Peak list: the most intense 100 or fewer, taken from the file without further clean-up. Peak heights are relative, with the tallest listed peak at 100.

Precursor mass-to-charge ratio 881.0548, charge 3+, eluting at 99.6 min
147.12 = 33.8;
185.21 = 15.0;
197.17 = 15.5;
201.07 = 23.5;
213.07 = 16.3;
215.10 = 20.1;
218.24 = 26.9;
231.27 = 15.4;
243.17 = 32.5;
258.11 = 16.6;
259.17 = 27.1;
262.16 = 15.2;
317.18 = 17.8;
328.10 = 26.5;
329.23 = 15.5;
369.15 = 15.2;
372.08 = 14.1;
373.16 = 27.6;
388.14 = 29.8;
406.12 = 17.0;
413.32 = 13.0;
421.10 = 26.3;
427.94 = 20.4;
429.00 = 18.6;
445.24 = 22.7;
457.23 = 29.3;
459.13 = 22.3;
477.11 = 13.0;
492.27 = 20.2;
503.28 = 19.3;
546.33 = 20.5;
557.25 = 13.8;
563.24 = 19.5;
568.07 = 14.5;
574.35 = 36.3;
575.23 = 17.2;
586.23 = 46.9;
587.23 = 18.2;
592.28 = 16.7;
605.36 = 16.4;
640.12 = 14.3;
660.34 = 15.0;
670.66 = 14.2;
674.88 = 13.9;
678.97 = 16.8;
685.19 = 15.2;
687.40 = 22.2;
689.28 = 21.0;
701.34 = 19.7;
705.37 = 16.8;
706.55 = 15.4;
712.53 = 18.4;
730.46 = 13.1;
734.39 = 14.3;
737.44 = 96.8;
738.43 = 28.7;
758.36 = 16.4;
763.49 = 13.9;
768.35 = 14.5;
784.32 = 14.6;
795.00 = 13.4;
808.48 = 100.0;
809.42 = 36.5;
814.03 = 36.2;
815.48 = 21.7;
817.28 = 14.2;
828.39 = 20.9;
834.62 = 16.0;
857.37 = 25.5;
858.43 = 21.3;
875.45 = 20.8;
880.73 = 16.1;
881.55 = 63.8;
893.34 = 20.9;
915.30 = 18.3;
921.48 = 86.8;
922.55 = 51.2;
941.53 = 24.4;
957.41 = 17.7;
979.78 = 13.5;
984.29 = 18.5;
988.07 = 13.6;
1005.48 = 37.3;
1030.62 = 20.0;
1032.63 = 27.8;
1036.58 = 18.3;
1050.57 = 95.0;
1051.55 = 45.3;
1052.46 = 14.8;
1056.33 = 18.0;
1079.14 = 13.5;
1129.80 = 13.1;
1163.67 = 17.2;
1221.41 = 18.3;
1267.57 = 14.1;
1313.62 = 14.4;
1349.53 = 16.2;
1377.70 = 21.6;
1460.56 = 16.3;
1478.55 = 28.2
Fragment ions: y7 (808.48); y6 (737.44); y9 (1050.57); y8 (921.48); y8 13C (922.55); y9 13C (1051.55); y7 13C (809.42); y5 (574.35); y1 (147.12); b3-H2O (388.14); y6 13C (738.43); b12 (1478.55); b2 (259.17); y2 (218.24); y4 (445.24); b7 (893.34); y3 (317.18); y10 (1163.67); y5 13C (575.23); b3 (406.12); b12-H2O (1460.56); b11 (1349.53)
Peptide: EEFASTC[+125.0477]PDDEEIELAYEQVAK
Confidence in the match: 99%
Chemical formula: C114H169N25O45S; Mass error: +0.0 ppm; Explained intensity: 36%; Bond coverage: 14 of 21; From protein: Chloride intracellular channel protein 1 (CLIC1, O00299); Residues: 217-238; Residues the ladder does not order: A4-C7, P8-E11

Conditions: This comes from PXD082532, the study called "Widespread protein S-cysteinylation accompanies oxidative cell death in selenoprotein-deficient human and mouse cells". Species in the dataset: Homo sapiens and Mus musculus. Sample conditions: extract: in-gel tryptic digest. The protease used was trypsin. Mass spectrometer: Orbitrap Fusion Lumos. Fragmentation method: HCD. Fragment tolerance: 0.5 m/z.